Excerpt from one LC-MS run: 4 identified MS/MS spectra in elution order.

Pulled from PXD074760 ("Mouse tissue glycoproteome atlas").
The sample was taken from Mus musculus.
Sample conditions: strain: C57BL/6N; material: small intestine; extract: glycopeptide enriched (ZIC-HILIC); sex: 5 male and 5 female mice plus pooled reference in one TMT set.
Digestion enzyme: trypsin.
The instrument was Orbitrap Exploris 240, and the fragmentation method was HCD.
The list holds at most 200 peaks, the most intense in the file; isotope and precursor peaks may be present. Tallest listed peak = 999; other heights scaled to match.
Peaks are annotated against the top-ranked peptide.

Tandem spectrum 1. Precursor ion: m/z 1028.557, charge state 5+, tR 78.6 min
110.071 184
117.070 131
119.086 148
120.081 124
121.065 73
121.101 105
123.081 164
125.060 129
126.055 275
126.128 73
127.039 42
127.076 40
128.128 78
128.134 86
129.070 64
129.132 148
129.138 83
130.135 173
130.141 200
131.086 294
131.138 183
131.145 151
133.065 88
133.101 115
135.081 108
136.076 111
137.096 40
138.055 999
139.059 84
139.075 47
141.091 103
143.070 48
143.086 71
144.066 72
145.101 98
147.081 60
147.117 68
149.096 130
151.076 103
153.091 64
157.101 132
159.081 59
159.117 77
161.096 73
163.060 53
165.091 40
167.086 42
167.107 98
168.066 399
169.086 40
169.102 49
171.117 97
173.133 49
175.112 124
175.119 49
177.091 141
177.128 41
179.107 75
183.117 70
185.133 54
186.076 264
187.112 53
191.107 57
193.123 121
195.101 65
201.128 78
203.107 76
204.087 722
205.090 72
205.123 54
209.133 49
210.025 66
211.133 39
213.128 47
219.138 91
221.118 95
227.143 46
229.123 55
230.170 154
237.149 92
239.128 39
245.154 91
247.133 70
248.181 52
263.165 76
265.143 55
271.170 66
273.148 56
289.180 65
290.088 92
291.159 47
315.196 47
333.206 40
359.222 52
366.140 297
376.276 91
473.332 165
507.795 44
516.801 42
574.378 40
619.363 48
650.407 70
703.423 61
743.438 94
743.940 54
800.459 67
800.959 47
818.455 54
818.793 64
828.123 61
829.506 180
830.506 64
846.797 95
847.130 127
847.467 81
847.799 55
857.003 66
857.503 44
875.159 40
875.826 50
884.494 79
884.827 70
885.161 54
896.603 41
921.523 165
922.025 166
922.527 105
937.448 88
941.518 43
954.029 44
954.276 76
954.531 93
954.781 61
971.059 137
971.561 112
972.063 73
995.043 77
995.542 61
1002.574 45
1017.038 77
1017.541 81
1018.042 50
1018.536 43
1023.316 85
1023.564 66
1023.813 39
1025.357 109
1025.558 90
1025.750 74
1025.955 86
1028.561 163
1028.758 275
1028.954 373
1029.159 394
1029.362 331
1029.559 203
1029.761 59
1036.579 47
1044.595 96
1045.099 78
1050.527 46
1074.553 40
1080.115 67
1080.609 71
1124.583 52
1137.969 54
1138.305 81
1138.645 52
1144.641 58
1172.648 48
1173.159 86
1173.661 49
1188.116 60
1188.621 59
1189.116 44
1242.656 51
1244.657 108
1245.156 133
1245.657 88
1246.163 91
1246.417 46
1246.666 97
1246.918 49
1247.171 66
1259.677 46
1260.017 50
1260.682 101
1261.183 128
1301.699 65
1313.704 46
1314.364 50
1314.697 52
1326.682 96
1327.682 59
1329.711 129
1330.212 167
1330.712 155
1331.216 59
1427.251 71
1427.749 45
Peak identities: precursor^5 3rd isotope 1029.159 | precursor^5 2nd isotope 1028.954 | precursor^5 isotope 1028.758 | reporter ion 130.141 | imm(H) 110.071 | reporter ion 131.138 | reporter ion 130.135 | y21++ isotope 1330.212 | b13++ isotope 922.025 | b13++ 921.523 | precursor^5 1028.561 | y21++ 2nd isotope 1330.712 | tag ion 230.170 | reporter ion 131.145 | reporter ion 129.132 | b14++ 971.059 | y19++ isotope 1245.156 | y21++ 1329.711 | b20-H2O++ isotope 1261.183 | b20+++ isotope 847.130 | imm(F) 120.081 | b14++ isotope 971.561 | imm(Y) 136.076 | y19++ 1244.657 | b13++ 2nd isotope 922.527 | b20-H2O++ 1260.682 | y11 1326.682 | b15++ 1044.595 | b20+++ 846.797 | b10++ 743.438 | y19++ 3rd isotope 1246.163 | y8 937.448 | y19++ 2nd isotope 1245.657 | reporter ion 128.134 | b18++ isotope 1173.159 | reporter ion 129.138 | b20+++ 2nd isotope 847.467 | y15++ isotope 1017.541 | b21+++ 884.494 | b15++ isotope 1045.099 | reporter ion 128.128 | y15++ 1017.038 | b14++ 2nd isotope 972.063 | reporter ion 126.128 | b16++ isotope 1080.609 | b21+++ isotope 884.827 | b8++ 650.407 | b11++ 800.459 | b16++ 1080.115 | b12++ 857.003 | y18++ 1188.116 | y11 isotope 1327.682 | y18++ isotope 1188.621 | y21++ 3rd isotope 1331.216 | b20+++ 3rd isotope 847.799 | b21+++ 2nd isotope 885.161 | b10++ isotope 743.940 | y15++ 2nd isotope 1018.042 | y1 175.119 | b18++ 2nd isotope 1173.661 | b18++ 1172.648 | b11++ isotope 800.959 | y9 1050.527 | y18++ 2nd isotope 1189.116 | b12++ isotope 857.503 | y15++ 3rd isotope 1018.536 | y16++ 1074.553
Top candidate: (+229.16)-ALENTAIK(+229.16)ADNIEVFAQGHGIIQVDK(+229.16)AYDYLIQNTSFANR (90%)
Backbone bonds with an ion: 19 of 39

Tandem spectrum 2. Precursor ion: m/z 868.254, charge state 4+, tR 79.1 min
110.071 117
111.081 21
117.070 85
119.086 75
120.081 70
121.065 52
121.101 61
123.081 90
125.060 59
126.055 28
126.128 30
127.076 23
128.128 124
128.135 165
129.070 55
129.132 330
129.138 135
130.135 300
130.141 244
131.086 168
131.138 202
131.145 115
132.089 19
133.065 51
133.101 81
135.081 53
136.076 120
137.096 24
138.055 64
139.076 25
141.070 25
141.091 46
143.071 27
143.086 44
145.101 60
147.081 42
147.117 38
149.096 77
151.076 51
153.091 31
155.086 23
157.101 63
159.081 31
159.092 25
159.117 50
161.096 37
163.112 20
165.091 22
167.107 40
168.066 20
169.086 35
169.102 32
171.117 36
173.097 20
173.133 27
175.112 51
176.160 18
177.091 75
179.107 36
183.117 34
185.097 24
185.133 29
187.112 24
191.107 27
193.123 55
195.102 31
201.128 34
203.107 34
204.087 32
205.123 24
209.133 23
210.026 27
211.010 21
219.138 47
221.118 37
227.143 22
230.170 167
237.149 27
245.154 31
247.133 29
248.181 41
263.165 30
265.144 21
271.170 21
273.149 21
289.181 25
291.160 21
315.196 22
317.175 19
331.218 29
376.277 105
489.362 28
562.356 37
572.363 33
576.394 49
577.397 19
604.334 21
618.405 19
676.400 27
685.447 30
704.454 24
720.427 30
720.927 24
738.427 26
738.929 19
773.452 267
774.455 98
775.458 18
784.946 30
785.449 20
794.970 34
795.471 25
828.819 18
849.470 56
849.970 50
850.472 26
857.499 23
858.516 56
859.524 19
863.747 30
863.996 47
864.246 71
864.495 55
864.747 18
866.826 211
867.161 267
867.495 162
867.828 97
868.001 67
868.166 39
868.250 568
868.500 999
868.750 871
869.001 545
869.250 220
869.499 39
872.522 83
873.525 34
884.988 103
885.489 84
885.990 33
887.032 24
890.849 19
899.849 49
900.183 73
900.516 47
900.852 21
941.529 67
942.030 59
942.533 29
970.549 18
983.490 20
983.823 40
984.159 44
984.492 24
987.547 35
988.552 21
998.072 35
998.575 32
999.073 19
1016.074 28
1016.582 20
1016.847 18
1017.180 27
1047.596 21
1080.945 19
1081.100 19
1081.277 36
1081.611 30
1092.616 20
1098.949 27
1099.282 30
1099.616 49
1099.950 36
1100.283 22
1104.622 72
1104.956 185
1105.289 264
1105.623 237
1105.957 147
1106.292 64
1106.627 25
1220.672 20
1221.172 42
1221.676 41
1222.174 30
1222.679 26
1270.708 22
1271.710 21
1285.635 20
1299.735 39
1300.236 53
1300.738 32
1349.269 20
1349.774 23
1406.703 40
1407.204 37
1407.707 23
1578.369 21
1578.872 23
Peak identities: precursor++++ isotope 868.500 | precursor++++ 2nd isotope 868.750 | precursor++++ 868.250 | precursor++++ 3rd isotope 869.001 | reporter ion 129.132 | reporter ion 130.135 | y4 773.452 | reporter ion 130.141 | reporter ion 131.138 | tag ion 230.170 | reporter ion 128.135 | reporter ion 129.138 | reporter ion 128.128 | reporter ion 131.145 | y1 376.277 | b13++ 884.988 | y4 isotope 774.455 | b13++ isotope 885.489 | y5 872.522 | b19+++ isotope 900.183 | precursor-NH3++++ isotope 864.246 | b14++ 941.529 | b14++ isotope 942.030 | b12++ 849.470 | precursor-NH3++++ 2nd isotope 864.495 | b18++ isotope 1300.236 | b12++ isotope 849.970 | b19+++ 899.849 | b19+++ 2nd isotope 900.516 | precursor-NH3++++ 863.996 | b18++ 1299.735 | y2 562.356 | y6 987.547 | b15++ 998.072 | y9++ 794.970 | y5 isotope 873.525 | b13++ 2nd isotope 885.990 | b3 572.363 | b18++ 2nd isotope 1300.738 | b15++ isotope 998.575 | b11++ 784.946 | reporter ion 126.128 | b10++ 720.427 | precursor-H2O++++ 863.747 | b4 685.447 | b14++ 2nd isotope 942.533 | b1 331.218 | y13++ 1016.074 | y3 676.400 | b12++ 2nd isotope 850.472 | y8++ 738.427 | y9++ isotope 795.471 | imm(W) 159.092 | b10++ isotope 720.927 | y11++ 887.032 | b19++ isotope 1349.774 | b19+++ 3rd isotope 900.852 | internal MK(+229.16)D 604.334 | y6 isotope 988.552 | b11++ isotope 785.449 | y13++ isotope 1016.582 | b19++ 1349.269 | b15++ 2nd isotope 999.073 | y8++ isotope 738.929 | y4 2nd isotope 775.458 | precursor-NH3++++ 3rd isotope 864.747
Top candidate: (+229.16)-TLQILRENLEEEAIIMK(+229.16)DVPNWK(+229.16) (99%)
Backbone bonds with an ion: 15 of 22

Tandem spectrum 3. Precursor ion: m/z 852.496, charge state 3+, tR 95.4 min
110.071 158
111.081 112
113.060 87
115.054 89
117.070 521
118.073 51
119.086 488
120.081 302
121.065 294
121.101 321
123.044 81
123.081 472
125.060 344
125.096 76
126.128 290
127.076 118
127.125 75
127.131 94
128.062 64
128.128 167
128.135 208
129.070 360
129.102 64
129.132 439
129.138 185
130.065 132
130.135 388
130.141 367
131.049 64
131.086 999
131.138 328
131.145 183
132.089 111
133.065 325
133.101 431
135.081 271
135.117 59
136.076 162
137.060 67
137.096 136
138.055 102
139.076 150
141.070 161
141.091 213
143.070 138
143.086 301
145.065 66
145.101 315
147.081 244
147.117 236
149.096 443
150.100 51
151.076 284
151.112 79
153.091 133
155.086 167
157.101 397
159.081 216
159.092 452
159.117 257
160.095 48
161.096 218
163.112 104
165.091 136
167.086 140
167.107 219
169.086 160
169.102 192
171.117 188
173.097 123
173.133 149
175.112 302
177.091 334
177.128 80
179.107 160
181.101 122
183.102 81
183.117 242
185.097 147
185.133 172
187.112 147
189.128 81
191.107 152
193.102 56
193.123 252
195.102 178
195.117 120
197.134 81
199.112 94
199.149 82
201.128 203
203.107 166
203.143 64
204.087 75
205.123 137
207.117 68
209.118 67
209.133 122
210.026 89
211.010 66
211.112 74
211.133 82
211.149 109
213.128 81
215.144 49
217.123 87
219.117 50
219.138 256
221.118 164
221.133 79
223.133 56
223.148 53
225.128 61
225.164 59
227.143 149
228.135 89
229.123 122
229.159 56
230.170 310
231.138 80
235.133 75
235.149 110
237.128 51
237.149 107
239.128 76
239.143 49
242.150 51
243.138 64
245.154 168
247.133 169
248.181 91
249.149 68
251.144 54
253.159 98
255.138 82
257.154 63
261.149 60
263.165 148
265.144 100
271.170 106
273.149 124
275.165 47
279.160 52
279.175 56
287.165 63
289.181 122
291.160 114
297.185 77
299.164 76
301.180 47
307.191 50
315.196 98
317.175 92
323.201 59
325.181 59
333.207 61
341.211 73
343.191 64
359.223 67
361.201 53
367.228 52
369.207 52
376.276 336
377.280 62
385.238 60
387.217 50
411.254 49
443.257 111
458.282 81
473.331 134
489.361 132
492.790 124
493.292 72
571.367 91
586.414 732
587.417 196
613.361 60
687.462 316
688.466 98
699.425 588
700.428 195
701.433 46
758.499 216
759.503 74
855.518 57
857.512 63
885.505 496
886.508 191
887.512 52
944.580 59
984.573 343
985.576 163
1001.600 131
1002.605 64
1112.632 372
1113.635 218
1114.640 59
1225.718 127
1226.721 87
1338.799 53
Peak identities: y3 586.414 | b4 699.425 | b5 885.505 | imm(W) 159.092 | reporter ion 129.132 | reporter ion 130.135 | b7 1112.632 | reporter ion 130.141 | b6 984.573 | y1 376.276 | reporter ion 131.138 | y4 687.462 | tag ion 230.170 | reporter ion 126.128 | b7 isotope 1113.635 | y5 758.499 | reporter ion 128.135 | y3 isotope 587.417 | b4 isotope 700.428 | b5 isotope 886.508 | reporter ion 129.138 | reporter ion 131.145 | reporter ion 128.128 | b6 isotope 985.576 | y2 489.361 | y7 1001.600 | b8 1225.718 | y7-NH3++ 492.790 | y4 isotope 688.466 | reporter ion 127.131 | b3 571.367 | b8 isotope 1226.721 | b2 458.282 | reporter ion 127.125 | y5 isotope 759.503 | y7-NH3++ isotope 493.292 | y7 isotope 1002.605 | a5 857.512 | y1 isotope 377.280 | y6 944.580 | b7 2nd isotope 1114.640 | b9 1338.799 | b5 2nd isotope 887.512 | imm(W) isotope 160.095 | b4 2nd isotope 701.433
Top candidate: (+229.16)-LDLQWVQILSEGWATPLK(+229.16) (99%)
Backbone bonds with an ion: 15 of 17

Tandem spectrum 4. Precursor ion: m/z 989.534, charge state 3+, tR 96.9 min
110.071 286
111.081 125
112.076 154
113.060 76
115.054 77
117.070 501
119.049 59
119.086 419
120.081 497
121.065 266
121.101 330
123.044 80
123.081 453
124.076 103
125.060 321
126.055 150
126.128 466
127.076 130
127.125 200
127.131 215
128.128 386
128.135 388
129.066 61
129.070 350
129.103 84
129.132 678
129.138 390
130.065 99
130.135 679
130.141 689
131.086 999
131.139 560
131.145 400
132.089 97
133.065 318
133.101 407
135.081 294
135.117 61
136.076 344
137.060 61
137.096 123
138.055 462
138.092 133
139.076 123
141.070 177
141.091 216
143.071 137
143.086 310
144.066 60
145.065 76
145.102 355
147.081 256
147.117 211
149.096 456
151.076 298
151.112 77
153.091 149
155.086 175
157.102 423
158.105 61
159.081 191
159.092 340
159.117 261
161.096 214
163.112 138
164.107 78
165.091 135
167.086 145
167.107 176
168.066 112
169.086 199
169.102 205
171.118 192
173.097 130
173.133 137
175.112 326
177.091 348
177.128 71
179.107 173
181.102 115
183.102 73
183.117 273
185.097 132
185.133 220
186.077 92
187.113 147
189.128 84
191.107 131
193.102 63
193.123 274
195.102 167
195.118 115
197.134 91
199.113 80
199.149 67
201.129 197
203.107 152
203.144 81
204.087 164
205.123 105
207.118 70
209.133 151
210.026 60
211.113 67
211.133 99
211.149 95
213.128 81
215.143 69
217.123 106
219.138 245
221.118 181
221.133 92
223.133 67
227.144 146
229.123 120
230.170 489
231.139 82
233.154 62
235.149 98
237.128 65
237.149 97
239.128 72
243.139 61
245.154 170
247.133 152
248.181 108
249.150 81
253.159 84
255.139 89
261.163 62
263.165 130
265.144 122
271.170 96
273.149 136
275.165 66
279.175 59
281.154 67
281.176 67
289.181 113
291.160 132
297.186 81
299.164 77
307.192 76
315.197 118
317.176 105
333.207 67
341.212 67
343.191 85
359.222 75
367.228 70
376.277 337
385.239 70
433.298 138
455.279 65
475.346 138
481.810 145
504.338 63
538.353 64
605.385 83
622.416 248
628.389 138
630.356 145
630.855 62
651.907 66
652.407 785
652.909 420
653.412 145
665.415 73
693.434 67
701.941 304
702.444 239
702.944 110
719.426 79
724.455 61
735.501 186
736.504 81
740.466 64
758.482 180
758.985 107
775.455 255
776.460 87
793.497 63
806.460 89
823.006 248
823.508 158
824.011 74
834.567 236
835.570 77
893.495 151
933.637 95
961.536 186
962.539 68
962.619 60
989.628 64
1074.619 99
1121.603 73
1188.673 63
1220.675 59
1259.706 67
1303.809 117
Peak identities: reporter ion 130.141 | reporter ion 130.135 | reporter ion 129.132 | reporter ion 131.139 | imm(F) 120.081 | tag ion 230.170 | reporter ion 126.128 | reporter ion 131.145 | reporter ion 129.138 | reporter ion 128.135 | reporter ion 128.128 | imm(W) 159.092 | y1 376.277 | b5 775.455 | reporter ion 127.131 | reporter ion 127.125 | b6 961.536 | y7 893.495 | y2 433.298 | b4 628.389 | b7 1074.619 | y6 806.460 | b5 isotope 776.460 | y4 605.385 | y5 719.426 | y9 1121.603 | b6 isotope 962.539 | b9 1259.706 | b8 1188.673 | y3 504.338 | y10 1220.675
Top candidate: (+229.16)-DLGIFWLNAAETWVDISSNTAGK(+229.16) (90%)
Backbone bonds with an ion: 15 of 22